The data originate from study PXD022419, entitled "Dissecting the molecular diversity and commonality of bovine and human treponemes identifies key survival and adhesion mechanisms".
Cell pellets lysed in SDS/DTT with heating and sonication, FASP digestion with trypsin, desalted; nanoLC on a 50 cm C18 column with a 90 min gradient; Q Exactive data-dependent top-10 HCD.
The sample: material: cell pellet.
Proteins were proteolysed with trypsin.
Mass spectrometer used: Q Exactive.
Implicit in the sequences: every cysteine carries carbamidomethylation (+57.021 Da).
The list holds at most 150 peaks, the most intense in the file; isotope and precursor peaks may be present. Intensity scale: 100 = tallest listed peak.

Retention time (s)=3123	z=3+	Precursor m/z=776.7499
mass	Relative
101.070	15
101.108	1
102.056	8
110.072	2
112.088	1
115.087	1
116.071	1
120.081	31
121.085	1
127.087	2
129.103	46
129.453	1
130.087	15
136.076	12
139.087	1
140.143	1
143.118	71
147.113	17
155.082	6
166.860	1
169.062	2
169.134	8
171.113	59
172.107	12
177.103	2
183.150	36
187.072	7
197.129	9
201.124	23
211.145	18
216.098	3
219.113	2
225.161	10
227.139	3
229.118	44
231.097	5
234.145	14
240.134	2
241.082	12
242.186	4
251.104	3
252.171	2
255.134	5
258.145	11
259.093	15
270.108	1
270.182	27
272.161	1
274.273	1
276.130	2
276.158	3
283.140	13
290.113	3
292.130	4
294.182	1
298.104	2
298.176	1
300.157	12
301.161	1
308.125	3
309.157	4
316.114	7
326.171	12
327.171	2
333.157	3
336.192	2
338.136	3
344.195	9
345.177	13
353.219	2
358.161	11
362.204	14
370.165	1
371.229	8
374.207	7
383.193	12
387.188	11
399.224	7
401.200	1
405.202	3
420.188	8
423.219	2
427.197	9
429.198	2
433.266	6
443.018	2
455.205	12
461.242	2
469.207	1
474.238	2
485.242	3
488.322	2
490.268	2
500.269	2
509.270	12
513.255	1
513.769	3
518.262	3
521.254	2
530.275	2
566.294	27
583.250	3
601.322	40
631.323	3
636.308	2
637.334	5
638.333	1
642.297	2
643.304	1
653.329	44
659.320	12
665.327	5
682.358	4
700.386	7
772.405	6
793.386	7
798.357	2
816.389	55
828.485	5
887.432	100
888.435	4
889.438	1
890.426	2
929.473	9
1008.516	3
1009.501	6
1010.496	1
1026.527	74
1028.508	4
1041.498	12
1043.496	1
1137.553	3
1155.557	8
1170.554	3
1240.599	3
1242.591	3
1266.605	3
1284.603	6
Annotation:
y1 +K: 147.11
y2 +E: 276.16
y3 +E: 405.20
y5 +PV: 601.32
y6 +V: 700.39
y7 +K: 828.49
b3^2+ +MIR: 201.12
b4 +E: 530.28
b5 +E: 659.32
b6 +I: 772.41
b7 +D: 887.43
b9 +PG: 1041.50
b9^2+: 521.25
b11 +QA: 1240.60
y1-H2O: 129.10
y1-NH3: 130.09
y2-H2O: 258.15
y3-H2O: 387.19
b4-NH3: 513.26
b5-NH3: 642.30
a5: 631.32
DPG internal: 270.11
PGQ internal: 283.14
IDP internal: 326.17
EID internal: 358.16
IDPG internal: 383.19
FIKV internal: 488.32
imm. Q: 101.07
imm. K: 101.11
imm. E: 102.06
imm. R-NH3: 112.09
imm. F: 120.08
imm. F iso1: 121.09
IDP internal iso1: 327.17
b5-NH3 iso1: 643.30
b7 iso1: 888.44
b7 iso2: 889.44
Ranked matches:
- MIREEIDPGQAFIKVPVEEK (99%)
Mods: none
Chemical formula: C104H170N26O32S
Monoisotopic mass: 2327.2195 Da
Matched intensity: 33%
Cleavages seen: 13 of 19
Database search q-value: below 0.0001
Protein: CoA-transferase subunit beta (gctB, A0A0B7GUQ3)
Location: 247-266
Observed mass: 2327.228 Da
Probably co-isolated: GIVEEPIYSGFQSK, charge 2, m/z 777.40; its peaks: b2 171.11, y2 234.15, b3 270.18, y3 362.20, b4 399.22, y4 509.27, y5 566.29, y6 653.33, y7 816.39, y8 929.47, y9 1026.53